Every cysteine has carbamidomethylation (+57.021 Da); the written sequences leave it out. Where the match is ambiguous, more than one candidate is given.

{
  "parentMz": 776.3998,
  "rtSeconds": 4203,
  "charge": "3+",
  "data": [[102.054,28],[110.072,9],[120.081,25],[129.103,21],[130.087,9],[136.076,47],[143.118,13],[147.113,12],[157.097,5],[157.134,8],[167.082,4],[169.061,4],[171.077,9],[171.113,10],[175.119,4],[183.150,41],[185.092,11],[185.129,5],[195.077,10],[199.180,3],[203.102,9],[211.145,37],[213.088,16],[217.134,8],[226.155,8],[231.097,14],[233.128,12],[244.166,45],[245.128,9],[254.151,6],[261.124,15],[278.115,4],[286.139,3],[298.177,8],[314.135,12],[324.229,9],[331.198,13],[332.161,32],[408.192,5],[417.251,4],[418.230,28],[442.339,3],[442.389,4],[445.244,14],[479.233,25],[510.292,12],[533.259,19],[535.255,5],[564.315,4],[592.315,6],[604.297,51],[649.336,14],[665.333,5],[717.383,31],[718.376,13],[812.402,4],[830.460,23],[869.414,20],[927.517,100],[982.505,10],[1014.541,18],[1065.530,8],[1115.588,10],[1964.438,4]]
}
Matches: {"FPYAIGYGLTETSPLIADSSPK": "99%"}
Calculated mass: 2326.1733 Da | Error: +1.8 ppm | Share of listed intensity explained: 91% | Bond coverage: 19 of 21 | Protein match: AMP-binding enzyme (FUT82_16200, A0A0B7GZZ9) | Protein positions: 328-349 | Measured neutral mass: 2326.178 Da
Fragment annotation: 102.054 = imm E, 120.081 = imm F, 129.103 = y1-H2O, 130.087 = y1-NH3, 136.076 = imm Y, 143.118 = int IG-CO, 147.113 = y1, 157.097 = y3-H2O^2, 157.134 = int AI-CO, 167.082 = int SP-H2O, 171.113 = int IG, 183.150 = int PL-CO, 185.092 = int SP, 185.129 = int AI, 203.102 = int TE-CO, 211.145 = int PL, 213.088 = int TE-H2O, 217.134 = a2, 226.155 = y2-H2O, 231.097 = int TE, 233.128 = int PY-CO, 244.166 = y2, 245.128 = b2, 261.124 = int PY, 278.115 = int GYG, 286.139 = int TSP, 298.177 = int SPL, 324.229 = int PLI, 331.198 = y3, 332.161 = int PYA, 408.192 = b3, 418.230 = y4, 445.244 = int PYAI, 479.233 = b4, 510.292 = int PLIAD, 533.259 = y5, 564.315 = a5, 592.315 = b5, 604.297 = y6, 649.336 = b6, 665.333 = int PYAIGY, 717.383 = y7, 812.402 = b7, 830.460 = y8, 869.414 = b8, 927.517 = y9, 982.505 = b9, 1014.541 = y10, 1065.530 = b10-H2O, 1115.588 = y11

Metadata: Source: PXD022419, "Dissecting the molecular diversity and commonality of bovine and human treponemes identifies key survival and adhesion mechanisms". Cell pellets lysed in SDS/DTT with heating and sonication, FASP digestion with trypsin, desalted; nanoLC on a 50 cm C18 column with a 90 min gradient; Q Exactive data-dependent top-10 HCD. Conditions of this sample: material: cell pellet. The digestion used trypsin. The data come from Q Exactive.